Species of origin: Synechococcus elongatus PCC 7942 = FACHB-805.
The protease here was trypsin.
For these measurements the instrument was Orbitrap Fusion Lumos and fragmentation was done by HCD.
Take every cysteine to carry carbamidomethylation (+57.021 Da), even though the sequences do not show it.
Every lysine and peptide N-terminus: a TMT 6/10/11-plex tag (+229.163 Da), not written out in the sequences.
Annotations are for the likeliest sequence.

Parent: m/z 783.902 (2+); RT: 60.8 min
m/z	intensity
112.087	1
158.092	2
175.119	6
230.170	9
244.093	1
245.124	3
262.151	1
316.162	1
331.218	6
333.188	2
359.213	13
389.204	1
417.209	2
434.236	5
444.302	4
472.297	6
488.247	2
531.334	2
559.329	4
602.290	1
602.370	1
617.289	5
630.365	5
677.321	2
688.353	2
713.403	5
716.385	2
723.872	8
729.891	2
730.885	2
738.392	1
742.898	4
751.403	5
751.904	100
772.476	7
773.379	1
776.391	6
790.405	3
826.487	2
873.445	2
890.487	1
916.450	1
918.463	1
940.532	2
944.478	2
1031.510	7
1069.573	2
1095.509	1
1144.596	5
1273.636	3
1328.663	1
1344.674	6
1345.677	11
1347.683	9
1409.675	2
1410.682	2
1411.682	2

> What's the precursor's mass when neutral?
M = (m/z − 1.00728) × 2 = 1565.789 Da.

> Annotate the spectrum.
175.119 y1 +R, 262.151 y2 +S, 333.188 y3 +A, 434.236 y4 +T, 677.321 y6 +NE, 790.405 y7 +I, 1095.509 y10 +SAM(ox), 359.213 b1 +E, 472.297 b2 +I, 559.329 b3 +S, 630.365 b4 +A, 890.487 b6 +M(ox)I, 158.092 y1-NH3, 245.124 y2-NH3, 316.162 y3-NH3, 417.209 y4-NH3, 773.379 y7-NH3, 873.445 y8-CH4SO, 944.478 y9-CH4SO, 1031.510 y10-CH4SO, 1144.596 y11-CH4SO, 713.403 b5-CH4SO, 826.487 b6-CH4SO, 940.532 b7-CH4SO, 1069.573 b8-CH4SO, 331.218 a1, 444.302 a2, 531.334 a3, 602.370 a4, 751.904 precursor-CH4SO++, 112.087 immonium R-NH3, 230.170 tag ion

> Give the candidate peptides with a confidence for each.
EISAM(ox)INETASR - 0.99

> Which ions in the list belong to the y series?
y1, y2, y3, y4, y6, y7 and y10.

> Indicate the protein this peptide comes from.
Trigger factor (tig, Q935Z3), residues 321 to 332; the same sequence is also encoded elsewhere (other genes: 1).

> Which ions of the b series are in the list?
b1, b2, b3, b4 and b6.

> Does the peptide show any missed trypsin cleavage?
No missed cleavages.